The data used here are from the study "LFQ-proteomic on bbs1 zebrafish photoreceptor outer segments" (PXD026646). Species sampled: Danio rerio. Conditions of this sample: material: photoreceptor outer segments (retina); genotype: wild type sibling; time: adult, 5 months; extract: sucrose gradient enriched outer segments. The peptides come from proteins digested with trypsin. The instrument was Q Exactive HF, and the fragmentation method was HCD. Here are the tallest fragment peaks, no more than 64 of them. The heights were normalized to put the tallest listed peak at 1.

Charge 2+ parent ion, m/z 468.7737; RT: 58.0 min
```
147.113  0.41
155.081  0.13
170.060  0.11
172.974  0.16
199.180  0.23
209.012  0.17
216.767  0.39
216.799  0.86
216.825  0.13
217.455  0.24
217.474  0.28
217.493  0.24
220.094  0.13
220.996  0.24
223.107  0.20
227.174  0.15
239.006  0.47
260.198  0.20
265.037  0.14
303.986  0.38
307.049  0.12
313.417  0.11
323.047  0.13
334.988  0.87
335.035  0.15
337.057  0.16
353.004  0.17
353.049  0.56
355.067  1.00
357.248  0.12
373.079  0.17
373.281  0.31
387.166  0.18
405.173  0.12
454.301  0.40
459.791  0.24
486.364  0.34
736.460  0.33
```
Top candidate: EASYILIK (90%)
Chemical formula: C44H73N9O13
Calculated mass: 935.5328 Da
Precursor mass error: +0.1 ppm
Share of listed intensity explained: 15%
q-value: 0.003
Protein: Heterochromatin protein 1-binding protein 3 (hp1bp3, A0A8M1NV21)
Neutral mass: 935.533 Da
Order taken from the database: E1-A2, S3-Y4
Annotation: 147.113 (y(1)), 260.198 (y(2)), 373.281 (y(3)), 486.364 (y(4)), 736.460 (y(6))